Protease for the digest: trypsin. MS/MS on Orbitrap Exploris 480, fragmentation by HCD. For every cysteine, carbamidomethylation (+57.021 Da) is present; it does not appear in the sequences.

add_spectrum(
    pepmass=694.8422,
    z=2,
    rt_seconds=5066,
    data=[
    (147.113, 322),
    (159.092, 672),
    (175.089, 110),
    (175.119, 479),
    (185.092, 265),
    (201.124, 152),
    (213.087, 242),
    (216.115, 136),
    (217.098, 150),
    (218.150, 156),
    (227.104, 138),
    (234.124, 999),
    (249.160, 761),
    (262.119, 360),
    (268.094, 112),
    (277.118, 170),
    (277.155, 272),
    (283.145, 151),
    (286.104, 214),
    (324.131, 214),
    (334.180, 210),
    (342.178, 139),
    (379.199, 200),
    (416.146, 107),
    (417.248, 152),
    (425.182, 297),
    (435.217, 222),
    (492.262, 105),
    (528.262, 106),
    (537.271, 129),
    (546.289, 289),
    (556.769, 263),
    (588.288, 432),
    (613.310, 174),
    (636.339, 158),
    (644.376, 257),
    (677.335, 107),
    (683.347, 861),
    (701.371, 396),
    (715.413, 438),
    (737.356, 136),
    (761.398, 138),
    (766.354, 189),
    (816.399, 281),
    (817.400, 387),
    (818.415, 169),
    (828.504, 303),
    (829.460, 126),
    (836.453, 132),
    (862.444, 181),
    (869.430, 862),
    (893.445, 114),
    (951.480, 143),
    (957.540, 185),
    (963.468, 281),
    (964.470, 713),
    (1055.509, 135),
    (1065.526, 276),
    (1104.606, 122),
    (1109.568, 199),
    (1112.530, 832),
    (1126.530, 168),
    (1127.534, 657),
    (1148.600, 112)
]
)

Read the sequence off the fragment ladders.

With m/z 694.8422 and charge 2+, the precursor has a neutral mass of 1387.670 Da.

y ions read from the C-terminal end; the starting point is water plus a proton (19.018):
y1 175.119: +156.101 = R
y3 417.248: +242.129 = possibly E + L/I, or K + N (order not shown)
y4 546.289: +129.041 = E
y5 683.347: +137.058 = H
y6 869.430: +186.083 = W
y7 1055.509: +186.079 = W
y8 1112.530: +57.021 = G
MH+ exceeds the last y ion by 276.15, corresponding to possibly L/I + Y (order not shown)

Stepping through the b ions from the N-terminus, beginning from a proton (1.007):
b2 277.155: +276.148 = possibly L/I + Y (order not shown)
b3 334.180: +57.025 = G

Together the steps give <276.148>GWWHE<242.129>R, with each open stretch written as its mass.

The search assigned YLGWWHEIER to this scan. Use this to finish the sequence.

276.148 Da is YL, whose residues add up to 276.147.
242.129 Da is IE, whose residues add up to 242.127.
Peptide mass: 1387.667 Da (calculated).

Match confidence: 99%
Marked peaks: W immonium = 159.09; y1 = 175.12; a2 = 249.16; b2 = 277.16; b3 = 334.18; y5²⁺ = 342.18; y3 = 417.25; y6²⁺ = 435.22; y7²⁺ = 528.26; y4 = 546.29; y8²⁺ = 556.77; y9²⁺ = 613.31; y5 = 683.35; y6 = 869.43; y7 = 1055.51; y8 = 1112.53